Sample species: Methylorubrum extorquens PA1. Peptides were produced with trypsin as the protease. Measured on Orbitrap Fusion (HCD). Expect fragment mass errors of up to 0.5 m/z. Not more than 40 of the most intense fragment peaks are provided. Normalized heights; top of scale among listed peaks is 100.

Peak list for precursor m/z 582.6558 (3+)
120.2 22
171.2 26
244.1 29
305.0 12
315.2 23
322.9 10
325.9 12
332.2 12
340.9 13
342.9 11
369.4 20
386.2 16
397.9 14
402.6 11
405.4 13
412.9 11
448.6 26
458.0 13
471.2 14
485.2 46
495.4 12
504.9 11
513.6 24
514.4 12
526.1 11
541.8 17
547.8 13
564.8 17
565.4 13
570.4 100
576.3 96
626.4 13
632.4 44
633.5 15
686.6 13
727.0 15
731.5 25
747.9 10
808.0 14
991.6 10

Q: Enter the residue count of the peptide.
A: Residues: 17.

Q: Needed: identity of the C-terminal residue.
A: Lysine, i.e. K.

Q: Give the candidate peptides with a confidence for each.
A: {"VVAATAIEEMVFVAAPK": "very high"}

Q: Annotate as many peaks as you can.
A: 120.2 immonium F, 171.2 a2, 244.1 y2, 315.2 y3, 369.4 b8-H2O^2+, 386.2 y4, 485.2 y5, 495.4 b6-H2O, 626.4 b7, 632.4 y6, 633.5 y6 isotope, 731.5 y7, 991.6 y9

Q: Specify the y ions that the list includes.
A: y2, y3, y4, y5, y6, y7 and y9.